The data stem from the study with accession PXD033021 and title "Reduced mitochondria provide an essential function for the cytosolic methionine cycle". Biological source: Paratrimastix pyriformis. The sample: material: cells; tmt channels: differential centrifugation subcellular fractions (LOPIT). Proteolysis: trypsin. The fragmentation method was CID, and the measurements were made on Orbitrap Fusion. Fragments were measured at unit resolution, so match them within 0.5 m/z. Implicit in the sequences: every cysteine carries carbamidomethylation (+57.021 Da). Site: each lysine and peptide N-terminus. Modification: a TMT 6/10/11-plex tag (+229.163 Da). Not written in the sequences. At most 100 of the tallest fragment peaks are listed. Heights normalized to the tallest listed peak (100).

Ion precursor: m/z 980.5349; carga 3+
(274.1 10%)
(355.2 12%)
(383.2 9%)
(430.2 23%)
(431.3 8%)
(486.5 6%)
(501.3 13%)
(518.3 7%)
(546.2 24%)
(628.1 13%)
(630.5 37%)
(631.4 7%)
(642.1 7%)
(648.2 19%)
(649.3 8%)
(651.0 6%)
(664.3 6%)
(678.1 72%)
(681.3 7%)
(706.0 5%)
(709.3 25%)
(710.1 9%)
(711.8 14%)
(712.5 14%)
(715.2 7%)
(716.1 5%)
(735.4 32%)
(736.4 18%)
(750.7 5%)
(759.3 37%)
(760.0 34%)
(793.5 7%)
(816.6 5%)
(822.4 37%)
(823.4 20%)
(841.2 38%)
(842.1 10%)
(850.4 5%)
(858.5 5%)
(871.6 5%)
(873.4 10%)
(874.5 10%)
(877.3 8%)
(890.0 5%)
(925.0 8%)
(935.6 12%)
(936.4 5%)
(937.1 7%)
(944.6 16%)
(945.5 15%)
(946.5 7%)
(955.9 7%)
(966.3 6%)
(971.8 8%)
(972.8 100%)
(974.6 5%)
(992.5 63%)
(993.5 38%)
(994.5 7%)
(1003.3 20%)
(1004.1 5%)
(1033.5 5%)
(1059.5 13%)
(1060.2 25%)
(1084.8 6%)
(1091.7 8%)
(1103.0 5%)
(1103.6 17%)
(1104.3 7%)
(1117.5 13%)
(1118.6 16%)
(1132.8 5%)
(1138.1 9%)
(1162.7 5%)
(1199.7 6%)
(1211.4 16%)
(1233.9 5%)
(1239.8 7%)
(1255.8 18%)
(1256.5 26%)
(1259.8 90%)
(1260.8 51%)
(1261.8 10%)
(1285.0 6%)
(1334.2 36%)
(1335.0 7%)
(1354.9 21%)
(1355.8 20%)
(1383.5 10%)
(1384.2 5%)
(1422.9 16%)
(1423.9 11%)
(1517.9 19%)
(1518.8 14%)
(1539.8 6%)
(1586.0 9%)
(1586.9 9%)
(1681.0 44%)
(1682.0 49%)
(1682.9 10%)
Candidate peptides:
  LGPAFTGVPEGVYYPAVGISSFAGVVR - 99%
Modified residues: only the fixed ones | Molecular formula: C136[13C]4H212N31[15N]O37 | Monoisotopic mass: 2938.5796 Da | Explained intensity: 69% | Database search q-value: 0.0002 | Protein's organism: Paratrimastix pyriformis | Measured neutral mass: 2938.583 Da | Order not fixed by the main ion series: L1-T6, G7-V8, P9-E10, G11-V12, G24-V25
Fragment assignments: b8 (972.8), y13 (1259.8), b12(2+) (678.1), y10 (992.5), y13 iso1 (1260.8), b14 iso1 (1682.0), b14 (1681.0), b14(2+) (841.2), y10 iso1 (993.5), b13(2+) (759.3), y13(2+) or y6-H2O (630.5), y8 (822.4), b25(2+) (1334.2), y7 (735.4), y4 (430.2), b12 (1354.9), b18(2+) (1003.3), b12 iso1 (1355.8), y8 iso1 (823.4), b13 (1517.9), y6 (648.2), b11 or b23(2+) (1255.8), y7 iso1 (736.4), y14 (1422.9), b22-H2O(2+) (1211.4), a8 (944.6), y14(2+) (711.8), b13 iso1 (1518.8), b19(2+) (1059.5), y5 (501.3), y9 (935.6), y14 iso1 (1423.9), y2 (274.1), b26(2+) (1383.5), y15 (1586.0), y15 iso1 (1586.9), y6 iso1 (649.3), y4 iso1 (431.3), y11 (1091.7), b16(2+) (925.0), y15(2+) (793.5), y22-H2O(2+) (1104.3), y12 (1162.7), b13-H2O(2+) (750.7), b6 (816.6), y17(2+) (871.6)